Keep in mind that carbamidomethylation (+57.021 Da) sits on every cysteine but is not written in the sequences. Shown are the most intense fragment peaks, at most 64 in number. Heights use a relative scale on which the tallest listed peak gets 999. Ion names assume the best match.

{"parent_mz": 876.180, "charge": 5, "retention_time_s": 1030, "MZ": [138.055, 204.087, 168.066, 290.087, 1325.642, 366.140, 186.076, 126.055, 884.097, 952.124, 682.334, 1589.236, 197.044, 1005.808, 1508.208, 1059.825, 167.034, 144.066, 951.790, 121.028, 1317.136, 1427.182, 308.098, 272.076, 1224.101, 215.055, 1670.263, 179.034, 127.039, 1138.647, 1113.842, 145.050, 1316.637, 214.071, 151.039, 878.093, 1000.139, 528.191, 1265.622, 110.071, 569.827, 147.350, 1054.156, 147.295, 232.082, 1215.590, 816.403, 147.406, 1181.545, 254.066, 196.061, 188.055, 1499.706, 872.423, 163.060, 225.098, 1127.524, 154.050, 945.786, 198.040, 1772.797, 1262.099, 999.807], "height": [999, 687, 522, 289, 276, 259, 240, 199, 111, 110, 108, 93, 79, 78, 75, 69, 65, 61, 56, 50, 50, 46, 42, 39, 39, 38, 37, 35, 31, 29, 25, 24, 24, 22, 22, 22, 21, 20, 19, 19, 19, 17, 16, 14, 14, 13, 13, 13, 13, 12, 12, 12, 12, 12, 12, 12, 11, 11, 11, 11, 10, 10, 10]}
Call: unidentified
Precursor neutral mass: 4375.864 Da

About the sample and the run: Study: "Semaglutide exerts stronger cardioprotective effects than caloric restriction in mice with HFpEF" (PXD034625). Organism: Mus musculus. Sample details: material: blood plasma. Enzyme: trypsin. Precursor fragmentation: HCD.